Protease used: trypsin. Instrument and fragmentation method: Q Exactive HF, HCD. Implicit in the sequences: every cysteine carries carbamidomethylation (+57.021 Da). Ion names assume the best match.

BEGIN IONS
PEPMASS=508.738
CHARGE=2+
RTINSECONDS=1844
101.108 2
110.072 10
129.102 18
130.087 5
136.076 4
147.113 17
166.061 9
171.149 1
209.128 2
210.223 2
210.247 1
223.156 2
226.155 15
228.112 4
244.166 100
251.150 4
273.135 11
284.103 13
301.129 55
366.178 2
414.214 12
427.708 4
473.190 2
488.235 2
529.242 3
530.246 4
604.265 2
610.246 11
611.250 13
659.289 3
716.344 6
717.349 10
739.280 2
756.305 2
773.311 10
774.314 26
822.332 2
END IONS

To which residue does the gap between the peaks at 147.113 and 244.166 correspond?
The gap amounts to 97.053; the matching residue is proline (P) at residue mass 97.053.

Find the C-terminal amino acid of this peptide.
K (lysine).

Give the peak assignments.
147.11 (y1 +K); 244.17 (y2 +P); 488.24 (y4 +ED); 716.34 (y6 +LD); 301.13 (b2 +YH); 414.21 (b3 +L); 529.24 (b4 +D); 773.31 (b6 +ED); 129.10 (y1-H2O); 130.09 (y1-NH3); 226.16 (y2-H2O); 273.14 (a2); 223.16 (int(HL-CO)); 251.15 (int(HL)); 366.18 (int(HLD)); 473.19 (int(LDED)); 101.11 (Imm-K); 110.07 (Imm-H); 136.08 (Imm-Y)

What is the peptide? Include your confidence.
YHLDEDPK [near certain, 99%]

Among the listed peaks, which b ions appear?
b2, b3, b4 and b6.

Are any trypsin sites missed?
Missed cleavages: none.